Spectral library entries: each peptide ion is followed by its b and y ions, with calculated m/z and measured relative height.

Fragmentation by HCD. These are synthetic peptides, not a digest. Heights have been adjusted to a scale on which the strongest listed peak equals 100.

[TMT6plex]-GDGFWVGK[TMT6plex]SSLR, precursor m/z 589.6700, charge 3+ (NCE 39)
175.119 83 y1
287.192 10 b1
288.203 11 y2
375.235 10 y3
402.219 60 b2
410.266 1 y5++
438.777 6 y6++
459.240 46 b3
462.267 14 y4
488.311 7 y7++
581.351 9 y8++
606.308 100 b4
653.371 12 b8++
654.885 3 y9++
683.396 32 y10++
696.887 6 b9++
740.403 7 b10++
740.909 14 y11++
792.388 46 b5
819.525 9 y5
876.546 25 y6
891.456 12 b6
948.478 7 b7
975.615 18 y7
1161.694 8 y8

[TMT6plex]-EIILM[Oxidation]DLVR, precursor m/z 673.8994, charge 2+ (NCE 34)
175.119 64 y1
359.213 45 b1
387.271 100 y3
472.297 27 b2
585.381 36 b3
698.465 18 b4
960.527 9 b6

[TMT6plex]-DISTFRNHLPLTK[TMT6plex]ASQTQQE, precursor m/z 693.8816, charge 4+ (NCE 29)
148.060 30 y1
276.119 25 y2
345.197 15 b1
438.577 5 b9+++
600.820 50 b8++
646.361 5 b4
657.362 100 b9++
661.391 45 b13+++
685.070 45 b14+++
714.081 50 b15+++
756.767 75 b16+++
762.430 10 b11++
790.450 45 b17+++
833.136 65 b18+++

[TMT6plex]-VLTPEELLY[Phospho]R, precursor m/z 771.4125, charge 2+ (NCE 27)
175.119 43 y1
329.239 100 b1
418.149 8 y2
442.323 79 b2
531.233 10 y3
543.370 98 b3
644.317 34 y4
769.466 36 b5
773.359 22 y5
898.508 32 b6
902.402 6 y6
999.455 69 y7
1011.592 19 b7
1100.502 40 y8
1124.676 13 b8
1213.586 49 y9
1367.706 17 b9

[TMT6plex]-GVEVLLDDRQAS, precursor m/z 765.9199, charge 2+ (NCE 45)
106.050 5 y1
177.087 2 y2
287.192 47 b1
305.146 3 y3
386.260 34 b2
461.247 47 y4
515.303 100 b3
576.274 51 y5
613.851 4 b9++
614.371 73 b4
691.301 3 y6
727.455 39 b5
804.385 4 y7
840.539 5 b6
917.469 3 y8
955.566 7 b7
1016.537 3 y9
1070.593 4 b8

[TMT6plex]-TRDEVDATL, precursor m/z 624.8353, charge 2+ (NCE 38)
132.102 6 y1
233.150 15 y2
366.198 14 b4++
415.732 5 b5++
473.246 100 b6++
487.319 1 b2
508.764 18 b7++
518.282 1 y5
559.288 12 b8++
602.346 4 b3
731.389 3 b4
830.457 2 b5
945.484 14 b6
1016.521 5 b7
1117.569 1 b8

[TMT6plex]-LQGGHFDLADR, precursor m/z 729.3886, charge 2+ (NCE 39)
175.119 90 y1
290.146 7 y2
343.254 40 b1
361.183 8 y3
361.711 25 b5++
435.245 4 b6++
471.313 25 b2
474.267 100 y4
492.759 93 b7++
528.334 10 b3
549.301 8 b8++
584.819 4 b9++
585.356 26 b4
589.294 8 y5
642.333 4 b10++
722.415 22 b5
736.362 7 y6
869.483 7 b6
873.421 5 y7
930.443 5 y8
984.510 37 b7
987.464 18 y9
1115.523 14 y10
1283.658 18 b10

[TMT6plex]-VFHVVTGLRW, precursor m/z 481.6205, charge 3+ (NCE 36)
307.187 34 b3++
329.239 25 b1
356.721 4 b4++
361.198 2 y2
474.282 1 y3
476.307 100 b2
531.304 10 y4
613.366 52 b3
632.352 43 y5
712.434 3 b4
731.420 53 y6
830.488 14 y7

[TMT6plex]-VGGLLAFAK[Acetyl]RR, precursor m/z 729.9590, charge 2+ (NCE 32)
175.119 100 y1
329.239 15 b1
331.220 3 y2
386.260 4 b2
443.282 4 b3
537.333 2 y9++
556.366 8 b4
565.843 3 y10++
642.903 21 b10++
669.450 9 b5
719.431 3 y5
740.487 12 b6
790.468 3 y6
887.555 4 b7
903.552 3 y7
958.592 4 b8
1073.658 2 y9
1128.698 5 b9
1130.679 7 y10
1284.799 31 b10

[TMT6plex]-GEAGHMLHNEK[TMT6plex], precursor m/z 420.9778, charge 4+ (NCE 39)
287.192 15 b1
341.180 100 b5++
354.850 2 b8+++
376.276 64 y1
378.714 21 y4++
379.873 2 y7+++
392.864 3 b9+++
406.700 31 b6++
416.234 60 b2
435.256 2 y5++
463.242 7 b7++
487.271 27 b3
500.776 2 y6++
505.318 30 y2
531.771 2 b8++
544.293 82 b4
569.305 1 y7++
597.816 1 y8++
619.361 31 y3
633.335 1 y9++
681.352 24 b5
756.420 6 y4
812.392 12 b6
869.504 3 y5
925.476 6 b7

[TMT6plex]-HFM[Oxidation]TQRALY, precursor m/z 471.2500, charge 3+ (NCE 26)
182.081 65 y1
184.118 7 b1++
257.652 28 b2++
295.165 7 y2
331.170 28 b3++
367.229 92 b1
445.723 3 b5++
449.726 4 y7++
514.298 29 b2
522.303 18 y4
523.260 4 y8++
523.774 27 b6++
559.292 62 b7++
615.834 99 b8++
650.362 36 y5
751.410 100 y6
898.445 17 y7